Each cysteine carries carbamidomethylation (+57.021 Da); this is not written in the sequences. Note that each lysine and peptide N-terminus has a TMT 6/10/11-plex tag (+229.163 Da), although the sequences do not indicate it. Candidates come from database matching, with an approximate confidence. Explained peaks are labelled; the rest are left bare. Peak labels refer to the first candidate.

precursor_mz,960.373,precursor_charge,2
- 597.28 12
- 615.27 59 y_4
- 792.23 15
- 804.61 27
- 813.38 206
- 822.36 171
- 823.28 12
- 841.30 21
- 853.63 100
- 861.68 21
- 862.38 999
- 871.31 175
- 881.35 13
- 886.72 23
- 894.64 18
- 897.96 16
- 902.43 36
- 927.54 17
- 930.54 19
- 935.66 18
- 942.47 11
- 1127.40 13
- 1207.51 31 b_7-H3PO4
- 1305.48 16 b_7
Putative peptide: S(+79.97)RS(+79.97)RS(+79.97)FDYNYR, probability 0.55
Measured neutral mass: 1918.731 Da

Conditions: Sample species: Homo sapiens. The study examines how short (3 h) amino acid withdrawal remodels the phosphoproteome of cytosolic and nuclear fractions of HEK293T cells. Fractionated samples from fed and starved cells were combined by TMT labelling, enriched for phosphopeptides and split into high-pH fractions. Sample conditions: strain: HEK293T; material: cells; extract: phosphopeptide enrichment (Fe-NTA); fraction: 3. Digestion protease: trypsin. For these measurements the instrument was Orbitrap Fusion Lumos and fragmentation was done by CID. Fragment masses are of low resolution, good to about 0.5 m/z.